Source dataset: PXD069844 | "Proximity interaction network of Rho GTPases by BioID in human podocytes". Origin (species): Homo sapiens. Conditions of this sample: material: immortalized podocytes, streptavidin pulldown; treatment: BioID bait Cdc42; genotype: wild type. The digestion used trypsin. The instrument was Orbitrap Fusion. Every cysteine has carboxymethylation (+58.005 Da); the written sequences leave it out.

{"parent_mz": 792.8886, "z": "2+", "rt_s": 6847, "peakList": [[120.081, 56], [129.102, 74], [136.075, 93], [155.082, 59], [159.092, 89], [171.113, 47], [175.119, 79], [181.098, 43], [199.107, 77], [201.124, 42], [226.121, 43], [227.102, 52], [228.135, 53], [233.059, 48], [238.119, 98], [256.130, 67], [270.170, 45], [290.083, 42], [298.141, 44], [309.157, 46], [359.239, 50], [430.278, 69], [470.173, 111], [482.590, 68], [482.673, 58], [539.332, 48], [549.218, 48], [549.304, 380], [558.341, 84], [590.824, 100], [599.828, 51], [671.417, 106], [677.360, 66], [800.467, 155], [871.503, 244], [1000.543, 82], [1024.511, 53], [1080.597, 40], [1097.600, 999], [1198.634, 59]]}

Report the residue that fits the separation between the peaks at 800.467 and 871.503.
The peaks are 71.036 apart, matching alanine (A) with residue mass 71.037.

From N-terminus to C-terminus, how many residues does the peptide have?
Residues: 15.

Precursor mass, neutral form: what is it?
That works out to 1583.763 Da: (m/z − 1.00728) × 2.

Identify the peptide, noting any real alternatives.
CAGPTPEAELQALAR
Estimated confidence: firm, 99%

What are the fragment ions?
155.082 (int. GP); 171.113 (int. PT-28); 175.119 (y1); 181.098 (int. PT-18); 199.107 (int. PT); 226.121 (int. AGP); 227.102 (int. PE); 233.059 (b2); 238.119 (int. GPT-18); 256.130 (int. GPT); 290.083 (b3); 298.141 (int. PEA); 359.239 (y3); 430.278 (y4); 470.173 (b5-18); 549.304 (y10^2); 558.341 (y5); 590.824 (y11-18^2); 599.828 (y11^2); 671.417 (y6); 800.467 (y7); 871.503 (y8); 1000.543 (y9); 1097.600 (y10); 1198.634 (y11)

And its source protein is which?
Ribosome biogenesis regulatory protein homolog (RRS1, Q15050), residues 52 to 66.

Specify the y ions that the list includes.
y1, y3, y4, y5, y6, y7, y8, y9, y10 and y11.

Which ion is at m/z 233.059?
The ion at m/z 233.059 is b2, corresponding to the first 2 residues (CA), charge 1+.